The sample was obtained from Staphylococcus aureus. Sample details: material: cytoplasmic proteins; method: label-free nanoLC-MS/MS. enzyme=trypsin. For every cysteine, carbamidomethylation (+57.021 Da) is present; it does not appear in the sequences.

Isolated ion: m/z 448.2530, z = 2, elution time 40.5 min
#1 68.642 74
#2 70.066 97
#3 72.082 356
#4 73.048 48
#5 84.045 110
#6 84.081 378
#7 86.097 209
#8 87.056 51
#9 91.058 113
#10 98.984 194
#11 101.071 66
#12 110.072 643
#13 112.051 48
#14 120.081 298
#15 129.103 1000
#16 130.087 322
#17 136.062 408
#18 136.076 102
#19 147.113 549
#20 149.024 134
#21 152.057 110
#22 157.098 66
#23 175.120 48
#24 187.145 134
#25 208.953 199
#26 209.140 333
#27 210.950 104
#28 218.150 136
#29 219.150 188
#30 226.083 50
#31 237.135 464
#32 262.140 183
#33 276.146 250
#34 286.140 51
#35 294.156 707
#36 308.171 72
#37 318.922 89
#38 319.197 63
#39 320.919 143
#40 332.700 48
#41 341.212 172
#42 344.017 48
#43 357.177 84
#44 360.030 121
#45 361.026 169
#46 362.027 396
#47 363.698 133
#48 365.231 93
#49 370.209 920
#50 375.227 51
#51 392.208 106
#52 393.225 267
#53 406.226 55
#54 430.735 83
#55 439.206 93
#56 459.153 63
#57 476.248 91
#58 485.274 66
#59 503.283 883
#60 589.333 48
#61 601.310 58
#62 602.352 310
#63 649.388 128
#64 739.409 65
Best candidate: GVHVPSTAK
Certainty: 0.99
Mods: none | Elemental formula: C39H66N12O12 | Monoisotopic mass: 894.4923 Da | Precursor error: -1.0 ppm | Intensity explained: 62% | Source protein: Threonine--tRNA ligase (thrS, P67584)
Peak annotations:
* 70.066 = imm(P)
* 72.082 = imm(V)
* 84.081 = imm(K-NH3)
* 110.072 = imm(H)
* 129.103 = a2
* 130.087 = y1-NH3
* 147.113 = y1
* 157.098 = b2
* 209.140 = internal VH-CO
* 218.150 = y2
* 237.135 = internal VH
* 276.146 = b3-H2O
* 286.140 = internal PST
* 294.156 = b3
* 319.197 = y3
* 357.177 = internal PSTA
* 365.231 = a4
* 370.209 = y7++
* 393.225 = b4
* 406.226 = y4
* 485.274 = y5-H2O
* 503.283 = y5
* 602.352 = y6
* 739.409 = y7